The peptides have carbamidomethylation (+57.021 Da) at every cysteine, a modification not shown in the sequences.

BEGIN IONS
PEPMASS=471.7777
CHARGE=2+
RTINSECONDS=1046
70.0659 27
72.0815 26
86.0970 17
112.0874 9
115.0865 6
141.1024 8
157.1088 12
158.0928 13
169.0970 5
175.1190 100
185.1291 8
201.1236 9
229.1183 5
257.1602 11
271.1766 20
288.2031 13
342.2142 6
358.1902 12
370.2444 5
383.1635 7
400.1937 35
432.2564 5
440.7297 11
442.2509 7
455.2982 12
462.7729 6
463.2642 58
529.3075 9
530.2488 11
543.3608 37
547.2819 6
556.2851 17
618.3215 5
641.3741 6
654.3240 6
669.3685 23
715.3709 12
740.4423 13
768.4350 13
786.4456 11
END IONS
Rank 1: RGADGVLVR
Probability correct: 99%
Explained intensity: 67%
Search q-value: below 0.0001
From protein: DNA-directed RNA polymerase subunit beta' (rpoC, Q0RRS9)
Residues: 890-898
Taxon: Frankia alni
Neutral mass: 941.541 Da
Fragment annotation: 175.1190 = y1, 463.2642 = precursor-NH3++, 543.3608 = y5, 400.1937 = b4, 72.0815 = immonium V, 669.3685 = b7, 86.0970 = immonium L/I, 556.2851 = b6, 768.4350 = b8, 158.0928 = y1-NH3, 740.4423 = a8, 157.1088 = y1-H2O, 786.4456 = y8, 257.1602 = y2-NH3, 112.0874 = immonium R-NH3, 383.1635 = b4-NH3, 641.3741 = a7, 462.7729 = precursor-H2O++, 370.2444 = y3-NH3
Likely also present: VEPADVSAR [z=2] - 229.1183 = b2, 432.2564 = y4, 547.2819 = y5, 618.3215 = y6, 715.3709 = y7

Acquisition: Taxon: Frankia alni ACN14a. Sample conditions: strain: ACN14a. Proteins were cut into peptides with trypsin. The mass spectrometer was Q Exactive.